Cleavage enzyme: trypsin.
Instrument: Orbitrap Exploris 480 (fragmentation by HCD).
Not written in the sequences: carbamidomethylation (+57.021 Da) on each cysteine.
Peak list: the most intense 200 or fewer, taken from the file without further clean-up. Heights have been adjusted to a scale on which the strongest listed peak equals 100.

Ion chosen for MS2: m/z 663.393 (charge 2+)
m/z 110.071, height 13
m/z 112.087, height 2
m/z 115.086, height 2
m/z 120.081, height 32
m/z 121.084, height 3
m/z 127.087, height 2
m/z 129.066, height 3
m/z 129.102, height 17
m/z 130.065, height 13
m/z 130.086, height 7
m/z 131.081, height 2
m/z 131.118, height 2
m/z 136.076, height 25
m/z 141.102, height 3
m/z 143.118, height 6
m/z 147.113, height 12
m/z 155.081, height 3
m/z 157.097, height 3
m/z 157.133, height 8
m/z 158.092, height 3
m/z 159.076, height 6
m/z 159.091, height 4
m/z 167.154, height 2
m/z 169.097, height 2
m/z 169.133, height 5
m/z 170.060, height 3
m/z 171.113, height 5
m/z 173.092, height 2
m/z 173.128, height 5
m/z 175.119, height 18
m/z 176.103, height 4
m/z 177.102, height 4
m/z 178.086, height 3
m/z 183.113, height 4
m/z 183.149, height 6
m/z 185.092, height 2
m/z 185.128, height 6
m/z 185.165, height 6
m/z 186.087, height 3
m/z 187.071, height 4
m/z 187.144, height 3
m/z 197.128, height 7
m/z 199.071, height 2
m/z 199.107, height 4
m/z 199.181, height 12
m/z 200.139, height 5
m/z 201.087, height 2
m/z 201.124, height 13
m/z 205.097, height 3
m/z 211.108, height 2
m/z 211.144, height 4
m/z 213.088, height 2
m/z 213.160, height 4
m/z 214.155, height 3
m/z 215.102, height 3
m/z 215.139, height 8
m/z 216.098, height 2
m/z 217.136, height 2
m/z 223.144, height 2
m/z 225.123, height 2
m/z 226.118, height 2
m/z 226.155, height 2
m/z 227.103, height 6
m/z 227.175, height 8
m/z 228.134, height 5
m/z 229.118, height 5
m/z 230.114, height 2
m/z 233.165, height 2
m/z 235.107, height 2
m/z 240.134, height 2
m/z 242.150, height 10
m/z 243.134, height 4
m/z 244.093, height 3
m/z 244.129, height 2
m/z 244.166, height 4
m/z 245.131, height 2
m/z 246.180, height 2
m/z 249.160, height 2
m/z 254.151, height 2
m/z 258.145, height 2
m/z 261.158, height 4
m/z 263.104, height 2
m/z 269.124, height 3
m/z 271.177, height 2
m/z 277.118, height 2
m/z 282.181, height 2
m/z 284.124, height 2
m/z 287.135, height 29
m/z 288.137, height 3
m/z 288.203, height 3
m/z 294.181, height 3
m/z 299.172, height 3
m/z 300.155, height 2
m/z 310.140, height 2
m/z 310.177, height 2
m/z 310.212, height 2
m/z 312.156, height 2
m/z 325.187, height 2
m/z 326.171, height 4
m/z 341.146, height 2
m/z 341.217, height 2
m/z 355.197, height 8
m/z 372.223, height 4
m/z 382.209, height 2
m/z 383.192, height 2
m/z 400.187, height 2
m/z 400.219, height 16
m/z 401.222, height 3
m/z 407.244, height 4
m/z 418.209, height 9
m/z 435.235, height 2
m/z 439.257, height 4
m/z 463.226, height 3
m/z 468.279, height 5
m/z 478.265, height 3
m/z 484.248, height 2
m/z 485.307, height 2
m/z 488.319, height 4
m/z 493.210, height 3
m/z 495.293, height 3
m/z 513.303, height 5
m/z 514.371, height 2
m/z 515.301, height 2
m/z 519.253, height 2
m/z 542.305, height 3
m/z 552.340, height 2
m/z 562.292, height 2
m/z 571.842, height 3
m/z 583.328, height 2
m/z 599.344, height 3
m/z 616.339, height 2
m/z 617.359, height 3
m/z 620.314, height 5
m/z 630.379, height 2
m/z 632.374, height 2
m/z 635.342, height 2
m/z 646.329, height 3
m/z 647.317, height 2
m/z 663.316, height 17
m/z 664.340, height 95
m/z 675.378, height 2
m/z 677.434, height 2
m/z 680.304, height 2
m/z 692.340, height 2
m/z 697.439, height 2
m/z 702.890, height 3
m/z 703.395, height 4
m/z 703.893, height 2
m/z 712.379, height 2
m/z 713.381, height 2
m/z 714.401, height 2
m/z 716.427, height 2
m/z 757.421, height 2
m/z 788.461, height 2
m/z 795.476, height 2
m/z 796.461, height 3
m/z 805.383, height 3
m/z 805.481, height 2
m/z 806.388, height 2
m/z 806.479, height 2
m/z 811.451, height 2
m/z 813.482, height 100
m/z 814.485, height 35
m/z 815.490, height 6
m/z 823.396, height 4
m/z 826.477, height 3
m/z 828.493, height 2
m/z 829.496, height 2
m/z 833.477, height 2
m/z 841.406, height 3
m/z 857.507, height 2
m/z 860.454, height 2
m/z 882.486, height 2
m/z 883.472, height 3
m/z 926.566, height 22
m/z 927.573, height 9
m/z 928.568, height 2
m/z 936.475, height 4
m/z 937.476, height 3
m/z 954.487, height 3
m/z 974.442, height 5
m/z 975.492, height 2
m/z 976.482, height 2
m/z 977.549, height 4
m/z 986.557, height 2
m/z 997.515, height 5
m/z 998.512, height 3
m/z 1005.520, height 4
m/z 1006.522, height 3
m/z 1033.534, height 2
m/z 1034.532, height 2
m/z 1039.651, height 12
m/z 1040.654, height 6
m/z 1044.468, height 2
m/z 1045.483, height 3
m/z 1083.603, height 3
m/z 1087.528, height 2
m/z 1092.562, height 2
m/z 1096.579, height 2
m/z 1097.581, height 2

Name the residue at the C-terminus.
Arginine (R)

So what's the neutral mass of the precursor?
1324.771 Da, found by subtracting 1.00728 from the m/z and multiplying the difference by 2.

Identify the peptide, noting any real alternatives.
TGQLLPVEIISR (high)

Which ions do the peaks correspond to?
112.087	immonium R-NH3
131.081	a2
158.092	y1-NH3
159.076	b2
175.119	y1
269.124	b3-H2O
287.135	b3
288.137	b3 isotope
299.172	int GQL
310.212	int LPV
326.171	int PVE
372.223	a4
382.209	b4-H2O
383.192	b4-NH3
400.219	b4
401.222	b4 isotope
407.244	y7++
439.257	int LPVE
485.307	a5
488.319	y4
495.293	b5-H2O
513.303	b5
552.340	int PVEII
617.359	y5
716.427	y6
795.476	y7-H2O
796.461	y7-NH3
813.482	y7
814.485	y7 isotope
815.490	y7 2nd isotope
926.566	y8
927.573	y8 isotope
928.568	y8 2nd isotope
1039.651	y9
1040.654	y9 isotope

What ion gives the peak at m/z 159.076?
That peak, m/z 159.076, is b2: the first 2 residues (TG), charge 1+.

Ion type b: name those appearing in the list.
b2, b3, b4 and b5.